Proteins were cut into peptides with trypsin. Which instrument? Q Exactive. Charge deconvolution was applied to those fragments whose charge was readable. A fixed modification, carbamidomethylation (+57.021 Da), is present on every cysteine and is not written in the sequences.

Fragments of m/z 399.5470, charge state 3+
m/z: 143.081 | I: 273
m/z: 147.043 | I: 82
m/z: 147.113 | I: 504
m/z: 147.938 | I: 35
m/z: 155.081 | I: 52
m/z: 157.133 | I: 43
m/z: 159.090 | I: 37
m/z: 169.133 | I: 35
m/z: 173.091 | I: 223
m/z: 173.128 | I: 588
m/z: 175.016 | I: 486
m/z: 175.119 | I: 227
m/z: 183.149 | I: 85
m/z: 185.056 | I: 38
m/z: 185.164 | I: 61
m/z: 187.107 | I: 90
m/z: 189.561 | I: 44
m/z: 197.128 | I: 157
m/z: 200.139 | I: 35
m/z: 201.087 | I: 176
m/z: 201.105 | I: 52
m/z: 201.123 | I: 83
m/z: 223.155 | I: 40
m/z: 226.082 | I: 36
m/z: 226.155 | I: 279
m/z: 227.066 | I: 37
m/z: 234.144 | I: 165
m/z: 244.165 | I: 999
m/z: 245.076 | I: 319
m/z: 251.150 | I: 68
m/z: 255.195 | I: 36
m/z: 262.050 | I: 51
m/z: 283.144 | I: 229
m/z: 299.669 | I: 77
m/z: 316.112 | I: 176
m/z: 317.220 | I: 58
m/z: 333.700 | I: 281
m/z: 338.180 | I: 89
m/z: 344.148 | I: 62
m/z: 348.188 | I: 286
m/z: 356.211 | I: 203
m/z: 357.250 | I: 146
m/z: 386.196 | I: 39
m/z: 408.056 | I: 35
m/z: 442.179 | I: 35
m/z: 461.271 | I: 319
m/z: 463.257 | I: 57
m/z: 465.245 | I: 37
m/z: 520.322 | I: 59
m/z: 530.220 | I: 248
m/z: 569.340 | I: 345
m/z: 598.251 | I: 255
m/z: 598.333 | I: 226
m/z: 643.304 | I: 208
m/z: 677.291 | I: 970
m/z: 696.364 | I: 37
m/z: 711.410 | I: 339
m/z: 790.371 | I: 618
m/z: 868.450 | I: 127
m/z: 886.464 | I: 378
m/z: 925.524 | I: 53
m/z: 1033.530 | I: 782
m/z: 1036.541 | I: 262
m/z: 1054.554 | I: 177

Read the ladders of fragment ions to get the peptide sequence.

Taking the precursor at m/z 399.5470 with its charge of 3+, we get a neutral mass of 1195.619 Da.

y-ion ladder, read starting at the C-terminus, from H2O plus a proton (19.018):
y1 147.113: +128.095 = K
y2 234.144: +87.031 = S
y3 348.188: +114.044 = N
y4 461.271: +113.083 = L/I
y5 598.333: +137.062 = H
y6 711.410: +113.077 = L/I
y 1054.554: +343.144 = residues left unassigned
From: last y ion; to: whole peptide (MH+); difference: 142.07 = tentatively A + A

Putting the steps together: <gap 142.07><gap 343.144>LHLNSK. This is not a full sequence. Mass does not tell L from I, so L stands for either.

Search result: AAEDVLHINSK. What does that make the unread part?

142.07 = AA (calculated 142.074)
343.144 = EDV (calculated 343.138)
The peptide's calculated mass is 1195.620 Da.

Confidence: 99%
Identified fragments:
mz,ion
143.081,b2
147.113,y1
234.144,y2
299.669,y5^2
316.112,AED internal
344.148,EDV internal
348.188,y3
356.211,y6^2
461.271,y4
463.257,y8^2
465.245,DVLH internal
598.333,y5
711.410,y6
1036.541,y9-18
1054.554,y9